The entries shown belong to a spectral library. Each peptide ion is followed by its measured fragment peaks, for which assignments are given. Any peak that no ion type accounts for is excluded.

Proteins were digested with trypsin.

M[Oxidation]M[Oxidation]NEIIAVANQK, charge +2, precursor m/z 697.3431
```
743.442 (0.59) y7
630.360 (0.44) y6
559.318 (0.20) y5
538.160 (0.21) b4
460.250 (0.48) y4
389.217 (0.16) y3
295.077 (0.18) b2
258.146 (0.90) y2-NH3
129.102 (1.00) y1-H2O
```
Match confidence: 99%